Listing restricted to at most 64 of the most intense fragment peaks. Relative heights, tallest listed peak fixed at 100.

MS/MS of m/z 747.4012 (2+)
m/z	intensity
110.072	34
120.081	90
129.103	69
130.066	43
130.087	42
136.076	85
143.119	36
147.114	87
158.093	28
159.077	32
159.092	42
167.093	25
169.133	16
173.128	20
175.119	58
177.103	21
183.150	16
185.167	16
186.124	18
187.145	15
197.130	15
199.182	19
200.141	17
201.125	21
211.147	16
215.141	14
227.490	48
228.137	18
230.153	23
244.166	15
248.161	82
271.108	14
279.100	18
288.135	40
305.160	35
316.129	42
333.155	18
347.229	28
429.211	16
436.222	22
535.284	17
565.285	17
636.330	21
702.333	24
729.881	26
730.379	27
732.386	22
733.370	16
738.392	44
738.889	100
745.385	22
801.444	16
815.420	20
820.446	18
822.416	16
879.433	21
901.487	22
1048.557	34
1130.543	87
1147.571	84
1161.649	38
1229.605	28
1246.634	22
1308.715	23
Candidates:
1. [Carbamidomethyl]-QFLFRPWDVTK	low, 45%
2. anything else	low, 55%
Precursor neutral mass: 1492.788 Da
Assignments: 738.889 -> precursor-NH3++, 120.081 -> immonium F, 147.114 -> y1, 1130.543 -> b8-NH3, 1147.571 -> b8, 248.161 -> y2, 129.103 -> y1-H2O, 738.392 -> precursor-H2O++, 159.092 -> immonium W, 130.087 -> y1-NH3, 316.129 -> b2-NH3, 1161.649 -> y9, 305.160 -> a2, 1048.557 -> y8, 347.229 -> y3, 1229.605 -> b9-NH3, 158.093 -> a1, 230.153 -> y2-H2O, 1308.715 -> y10, 745.385 -> y6, 732.386 -> b5-NH3, 901.487 -> y7, 1246.634 -> b9, 201.125 -> VT internal, 173.128 -> VT-CO internal, 333.155 -> b2, 565.285 -> b8-H2O++, 429.211 -> b3-NH3

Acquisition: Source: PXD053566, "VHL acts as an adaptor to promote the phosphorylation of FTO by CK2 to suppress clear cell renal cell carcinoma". The sample comes from Homo sapiens. Protein digestion was performed with trypsin. Run on Q Exactive HF, fragmented with HCD.